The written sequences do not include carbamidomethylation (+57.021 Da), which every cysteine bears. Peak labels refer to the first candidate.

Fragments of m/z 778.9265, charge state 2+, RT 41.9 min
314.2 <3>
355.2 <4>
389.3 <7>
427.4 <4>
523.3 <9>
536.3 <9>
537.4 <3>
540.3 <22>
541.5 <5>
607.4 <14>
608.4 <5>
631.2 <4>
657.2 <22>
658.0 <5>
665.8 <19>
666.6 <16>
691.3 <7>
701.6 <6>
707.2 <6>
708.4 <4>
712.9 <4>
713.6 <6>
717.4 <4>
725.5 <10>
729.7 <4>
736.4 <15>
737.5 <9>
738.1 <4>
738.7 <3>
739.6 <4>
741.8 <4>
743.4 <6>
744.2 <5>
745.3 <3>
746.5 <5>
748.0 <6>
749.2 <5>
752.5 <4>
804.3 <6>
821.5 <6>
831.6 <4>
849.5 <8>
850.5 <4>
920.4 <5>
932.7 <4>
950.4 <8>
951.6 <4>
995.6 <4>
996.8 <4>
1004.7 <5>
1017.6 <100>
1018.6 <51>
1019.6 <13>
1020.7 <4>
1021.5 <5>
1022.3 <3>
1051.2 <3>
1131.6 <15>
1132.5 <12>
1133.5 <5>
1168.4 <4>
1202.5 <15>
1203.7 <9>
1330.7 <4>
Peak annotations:
y4+ 389.3
y5+ +F 536.3
y6+ +A 607.4
y7+ +E 736.4
y8+ +L 849.5
y9+ +A 920.4
y10+ +P 1017.6
y11+ +N 1131.6
y12+ +A 1202.5
y13+ +Q 1330.7
y13++ 665.8
b3+ +IIQ 355.2
b5+ +AN 540.3
b8+ +PAL 821.5
b10+ +EA 1021.5
y3-H2O+ 314.2
y8-H2O+ 831.6
y13-H2O++ 657.2
b5-NH3+ 523.3
b10-NH3+ 1004.7
y5+ 13C 537.4
b5+ 13C 541.5
y6+ 13C 608.4
y7+ 13C 737.5
y8+ 13C 850.5
y10+ 13C 1018.6
b10+ 13C 1022.3
y11+ 13C 1132.5
y12+ 13C 1203.7
Peptide call: IIQANPALEAFGNAK
Confidence: confident
Mods: none | Molecular formula: C70H113N19O21 | Precursor mass error: +1.7 ppm | Cleavages seen: 10 of 14 | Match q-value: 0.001 | Order not shown by the fragments: G12-K15

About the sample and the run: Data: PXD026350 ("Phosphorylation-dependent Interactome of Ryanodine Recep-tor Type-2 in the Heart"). The material is from Mus musculus. The study maps proteins that bind the cardiac ryanodine receptor RyR2 in mouse ventricles and asks how phosphorylation at serine 2814 changes these interactions. Wild-type ventricular lysates were pulled down with anti-RyR2 antibody, IgG isotype control or beads only. Parallel anti-RyR2 pull-downs were done from wild-type, S2814A (non-phosphorylatable) and S2814D (phosphomimetic) knock-in mice. Cleaved with trypsin. Precursors were fragmented using CID; instrument: LTQ Orbitrap Discovery. Fragments were measured at unit resolution, so match them within 0.5 m/z.